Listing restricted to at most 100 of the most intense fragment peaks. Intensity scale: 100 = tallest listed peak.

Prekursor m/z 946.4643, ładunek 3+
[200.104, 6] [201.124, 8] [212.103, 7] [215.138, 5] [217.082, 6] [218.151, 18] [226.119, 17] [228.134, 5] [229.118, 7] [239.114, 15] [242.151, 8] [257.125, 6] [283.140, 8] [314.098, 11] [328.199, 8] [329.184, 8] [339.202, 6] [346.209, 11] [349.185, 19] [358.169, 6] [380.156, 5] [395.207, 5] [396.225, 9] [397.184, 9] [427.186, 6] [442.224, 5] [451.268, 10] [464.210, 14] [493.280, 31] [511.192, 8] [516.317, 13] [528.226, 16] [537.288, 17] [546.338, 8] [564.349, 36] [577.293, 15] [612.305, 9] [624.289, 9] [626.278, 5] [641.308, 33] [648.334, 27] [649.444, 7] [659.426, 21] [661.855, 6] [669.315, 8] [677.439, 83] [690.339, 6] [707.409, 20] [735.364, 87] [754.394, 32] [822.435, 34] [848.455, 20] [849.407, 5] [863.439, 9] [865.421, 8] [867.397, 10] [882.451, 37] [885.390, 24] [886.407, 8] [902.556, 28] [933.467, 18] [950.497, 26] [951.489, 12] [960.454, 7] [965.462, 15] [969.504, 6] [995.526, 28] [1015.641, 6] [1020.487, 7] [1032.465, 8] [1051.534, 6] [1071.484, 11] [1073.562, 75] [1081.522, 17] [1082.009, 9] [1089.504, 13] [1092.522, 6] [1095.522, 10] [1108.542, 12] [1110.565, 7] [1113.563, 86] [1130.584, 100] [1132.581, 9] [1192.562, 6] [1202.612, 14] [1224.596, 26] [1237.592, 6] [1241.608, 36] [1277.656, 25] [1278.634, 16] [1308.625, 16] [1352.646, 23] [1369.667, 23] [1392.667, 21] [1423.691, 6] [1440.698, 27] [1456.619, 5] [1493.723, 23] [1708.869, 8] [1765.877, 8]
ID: NPNAMLLQLDESAAQQYQDTLFQAK
Estimated probability: 99%
Alternatives: n/a
Modified residues: none | Calculated mass: 2836.3702 Da | Precursor error: +0.3 ppm | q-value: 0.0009 | Precursor neutral mass: 2836.371 Da
Matched peaks: 201.12 = y2-17, 212.10 = b2, 218.15 = y2, 283.14 = PNA internal, 328.20 = y3-18, 329.18 = y3-17, 346.21 = y3, 380.16 = b4-17, 397.18 = b4, 493.28 = y4, 511.19 = b5-17, 528.23 = b5, 612.31 = y10-18^2+, 624.29 = b6-17, 641.31 = b6, 707.41 = y6, 754.39 = b7, 822.44 = y7, 865.42 = b8-17, 882.45 = b8, 933.47 = y8-17, 950.50 = y8, 995.53 = b9, 1110.57 = b10, 1113.56 = y9, 1224.60 = y10-17, 1241.61 = y10, 1308.63 = b12-18, 1352.65 = y11-17, 1369.67 = y11, 1423.69 = y12-17, 1440.70 = y12

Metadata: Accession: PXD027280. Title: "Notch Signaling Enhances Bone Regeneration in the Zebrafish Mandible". Sample: Danio rerio. Conditions of this sample: material: regenerating mandible tissue. For digestion, trypsin was used. The mass spectrometer used for acquisition was Q Exactive HF. Where isotope peaks gave a fragment's charge, it was converted to its singly charged m/z.